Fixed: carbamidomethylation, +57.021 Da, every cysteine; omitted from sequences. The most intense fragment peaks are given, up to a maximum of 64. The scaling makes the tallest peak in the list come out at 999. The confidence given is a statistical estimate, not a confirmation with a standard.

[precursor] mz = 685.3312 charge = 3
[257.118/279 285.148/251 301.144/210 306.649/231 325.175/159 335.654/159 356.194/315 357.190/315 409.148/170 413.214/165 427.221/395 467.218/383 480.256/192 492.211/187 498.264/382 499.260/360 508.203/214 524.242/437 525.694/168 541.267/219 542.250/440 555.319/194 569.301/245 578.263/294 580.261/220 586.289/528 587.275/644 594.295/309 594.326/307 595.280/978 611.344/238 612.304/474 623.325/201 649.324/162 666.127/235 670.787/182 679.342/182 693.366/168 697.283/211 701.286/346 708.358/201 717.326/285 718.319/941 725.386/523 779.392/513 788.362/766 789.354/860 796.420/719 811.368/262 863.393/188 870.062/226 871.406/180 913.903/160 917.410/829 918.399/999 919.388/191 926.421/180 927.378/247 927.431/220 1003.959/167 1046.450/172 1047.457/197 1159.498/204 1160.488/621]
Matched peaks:
480.256  b5-H2O
498.264  b5
580.261  y10(2+)
586.289  y5
594.326  b6-NH3
611.344  b6
708.358  b7-NH3
717.326  y6
725.386  b7
779.392  b8-NH3
788.362  y7
796.420  b8
871.406  y16(2+)
917.410  y8
926.421  y17-H2O(2+)
1159.498  y10
Matches:
  AIQQGINAVNQEAMNNT(-h2o)QK - good, 85%
Mods: dehydration on T17; Theoretical neutral mass: 2053.0011 Da; Precursor error: -14.3 ppm; Explained intensity: 29%; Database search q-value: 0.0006; Observed mass: 2052.972 Da; Order taken from the database: A1-Q3, Q4-G5, N10-Q11, N15-K19

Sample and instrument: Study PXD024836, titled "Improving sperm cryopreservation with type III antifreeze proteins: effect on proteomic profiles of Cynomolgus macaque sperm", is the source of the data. The sample: organism: Macaca fascicularis; material: sperm. The enzyme used for digestion was trypsin. Analysis was carried out on timsTOF Pro.